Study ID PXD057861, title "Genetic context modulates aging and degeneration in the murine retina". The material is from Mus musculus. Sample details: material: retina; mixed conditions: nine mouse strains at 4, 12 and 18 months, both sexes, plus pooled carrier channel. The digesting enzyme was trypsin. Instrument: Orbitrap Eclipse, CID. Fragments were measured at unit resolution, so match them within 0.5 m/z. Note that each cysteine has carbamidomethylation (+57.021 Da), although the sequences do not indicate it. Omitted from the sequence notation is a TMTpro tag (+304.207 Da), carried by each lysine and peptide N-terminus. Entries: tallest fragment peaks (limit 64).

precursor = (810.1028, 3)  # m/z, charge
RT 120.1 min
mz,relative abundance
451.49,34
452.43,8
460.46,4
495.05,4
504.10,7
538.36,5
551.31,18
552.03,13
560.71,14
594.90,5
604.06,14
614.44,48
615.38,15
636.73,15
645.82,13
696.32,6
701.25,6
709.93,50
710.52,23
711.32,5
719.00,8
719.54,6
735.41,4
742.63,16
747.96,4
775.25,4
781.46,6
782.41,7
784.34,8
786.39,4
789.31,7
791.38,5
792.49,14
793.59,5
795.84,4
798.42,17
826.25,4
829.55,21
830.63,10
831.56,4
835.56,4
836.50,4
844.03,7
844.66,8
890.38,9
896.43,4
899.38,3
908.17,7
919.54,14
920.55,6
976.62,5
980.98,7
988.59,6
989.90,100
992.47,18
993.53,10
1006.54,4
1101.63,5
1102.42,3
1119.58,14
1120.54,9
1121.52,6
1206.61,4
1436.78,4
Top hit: MALDLASLSTEYSQYK [near certain]
Modified residues: only the fixed ones
Formula: C96[13C]14H176N20[15N]4O34S
Precursor mass error: +0.5 ppm
Bond coverage: 10 of 15
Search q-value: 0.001
Organism: Mus musculus
Stretches of unproven order: M1-D4, L5-A6, T10-E11
Annotation:
b15^2	989.90
b11-18^2	709.93
y2	614.44
y1	451.49
y4	829.55
b8-18^2	551.31
y5	992.47
y3	742.63
y2 M+1	615.38
b9^2	604.06
b8^2	560.71
b6	919.54
b8	1119.58
y4 M+1	830.63
y5 M+1	993.53
b8 M+1	1120.54
b11^2	719.00
y1 M+1	452.43
b14^2	908.17
b13^2	844.03
b6 M+1	920.55
b9-18^2	594.90
b4	735.41
b9	1206.61
b7	1006.54
b11	1436.78